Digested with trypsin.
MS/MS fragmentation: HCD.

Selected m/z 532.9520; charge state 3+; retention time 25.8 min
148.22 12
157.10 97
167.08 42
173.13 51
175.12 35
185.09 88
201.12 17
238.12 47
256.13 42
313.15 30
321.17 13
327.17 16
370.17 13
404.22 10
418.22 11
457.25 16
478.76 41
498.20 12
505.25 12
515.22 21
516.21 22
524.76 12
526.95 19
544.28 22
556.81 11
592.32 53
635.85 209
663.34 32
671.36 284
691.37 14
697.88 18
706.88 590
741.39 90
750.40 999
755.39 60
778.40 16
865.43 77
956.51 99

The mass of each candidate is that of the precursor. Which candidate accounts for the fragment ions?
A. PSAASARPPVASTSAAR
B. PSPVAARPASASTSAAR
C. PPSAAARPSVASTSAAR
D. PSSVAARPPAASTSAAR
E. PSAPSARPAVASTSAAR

PSAASARPPVASTSAAR (A). Matching the b and y ions to the spectrum gives 15 for A, 6 for B, 5 for C, 6 for D and 9 for E.

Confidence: firm, 99%
Fragment annotation:
y1	175.12
y4	404.22
y7	663.34
y10	956.51
y10++	478.76
y11++	556.81
y13++	635.85
y14++	671.36
y15++	706.88
y16++	750.40
b2	185.09
b3	256.13
b4	327.17
b7++	321.17
b9++	418.22
y15-H2O++	697.88
y16-H2O++	741.39
b2-H2O	167.08
b3-H2O	238.12
a2	157.10
precursor-H2O+++	526.95